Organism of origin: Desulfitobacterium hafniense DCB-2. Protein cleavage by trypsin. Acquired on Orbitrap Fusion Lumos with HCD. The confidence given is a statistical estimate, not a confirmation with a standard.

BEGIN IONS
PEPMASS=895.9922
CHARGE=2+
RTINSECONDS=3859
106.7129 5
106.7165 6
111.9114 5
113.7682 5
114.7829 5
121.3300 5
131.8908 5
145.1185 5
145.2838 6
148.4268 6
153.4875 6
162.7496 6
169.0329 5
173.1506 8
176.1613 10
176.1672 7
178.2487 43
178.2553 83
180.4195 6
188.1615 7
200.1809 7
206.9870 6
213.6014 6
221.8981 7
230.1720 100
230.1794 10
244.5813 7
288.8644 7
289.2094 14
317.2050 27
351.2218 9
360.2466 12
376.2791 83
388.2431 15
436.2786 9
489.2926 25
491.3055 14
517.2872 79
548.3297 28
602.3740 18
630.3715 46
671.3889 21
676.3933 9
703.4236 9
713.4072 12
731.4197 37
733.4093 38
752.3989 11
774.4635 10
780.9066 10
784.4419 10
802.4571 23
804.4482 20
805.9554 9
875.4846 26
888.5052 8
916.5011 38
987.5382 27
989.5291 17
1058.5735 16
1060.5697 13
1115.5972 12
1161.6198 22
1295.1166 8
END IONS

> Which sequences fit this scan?
1) (tmt)-SAELTANAAGQGDK(tmt) (99%)

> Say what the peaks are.
  230.1720 tag ion
  376.2791 y1
  517.2872 b3
  630.3715 b4
  733.4093 y5
  916.5011 b7
  731.4197 b5
  548.3297 y3
  987.5382 b8
  317.2050 b1
  875.4846 y7
  489.2926 a3
  802.4571 b6
  1161.6198 y10
  804.4482 y6
  602.3740 a4
  989.5291 y8
  1058.5735 b9
  388.2431 b2
  491.3055 y2
  289.2094 a1
  1060.5697 y9
  713.4072 b5-18
  1115.5972 b10
  360.2466 a2
  784.4419 b6-18
  774.4635 a6
  676.3933 y4
  703.4236 a5
  888.5052 a7

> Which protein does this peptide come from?
Methyl-accepting chemotaxis sensory transducer (Dhaf_2112, B8FS10), residues 341 to 354.